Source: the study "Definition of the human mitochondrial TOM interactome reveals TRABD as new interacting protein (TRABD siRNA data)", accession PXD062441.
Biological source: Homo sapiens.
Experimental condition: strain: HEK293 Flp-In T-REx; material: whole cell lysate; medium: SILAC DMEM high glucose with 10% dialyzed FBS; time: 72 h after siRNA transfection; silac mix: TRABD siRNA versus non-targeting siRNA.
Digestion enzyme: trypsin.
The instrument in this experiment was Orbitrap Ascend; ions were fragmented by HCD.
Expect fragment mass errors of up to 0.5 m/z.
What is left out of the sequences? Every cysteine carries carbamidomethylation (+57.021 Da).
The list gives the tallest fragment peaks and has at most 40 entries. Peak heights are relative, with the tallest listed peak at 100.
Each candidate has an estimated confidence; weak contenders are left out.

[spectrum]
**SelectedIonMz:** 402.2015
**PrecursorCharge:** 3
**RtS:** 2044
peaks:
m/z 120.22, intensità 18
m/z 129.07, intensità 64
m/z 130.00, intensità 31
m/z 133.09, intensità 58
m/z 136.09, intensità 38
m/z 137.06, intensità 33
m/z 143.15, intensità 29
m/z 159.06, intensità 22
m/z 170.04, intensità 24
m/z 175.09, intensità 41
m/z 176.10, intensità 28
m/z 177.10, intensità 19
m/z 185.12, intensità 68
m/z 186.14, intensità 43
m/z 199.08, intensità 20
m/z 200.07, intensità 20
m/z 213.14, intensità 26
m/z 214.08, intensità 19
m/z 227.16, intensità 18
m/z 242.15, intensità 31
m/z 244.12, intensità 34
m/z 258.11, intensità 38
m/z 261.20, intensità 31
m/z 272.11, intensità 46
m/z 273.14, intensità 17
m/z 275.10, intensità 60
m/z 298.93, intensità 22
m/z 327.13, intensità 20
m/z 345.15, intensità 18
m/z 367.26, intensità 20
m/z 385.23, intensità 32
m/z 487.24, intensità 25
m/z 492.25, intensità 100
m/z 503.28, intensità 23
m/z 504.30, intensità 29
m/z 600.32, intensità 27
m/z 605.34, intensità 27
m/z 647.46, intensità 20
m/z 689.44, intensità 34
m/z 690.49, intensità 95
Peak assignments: {"y1 +R(+10.01)": 185.12, "y2 +C": 345.15, "y3 +F": 492.25, "y4 +I": 605.34, "b2 +HH": 275.10, "b4 +PD": 487.24, "b4(2+)": 244.12, "b5 +L": 600.32, "y2-H2O": 327.13, "immonium F": 120.22}
First choice: HHPDLIFCR(+10.01)
Certainty: confident
PTMs: a heavy SILAC label on R9
Elemental formula: C47[13C]6H79N13[15N]4O13S
Precursor mass error: -1.7 ppm
Intensity explained: 29%
Cleavages seen: 6 of 8
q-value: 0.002
From protein: PHD finger-like domain-containing protein 5A (PHF5A, Q7RTV0)
Location: 4-12
Neutral mass: 1203.583 Da
Residues whose order the peaks leave open: P3-D4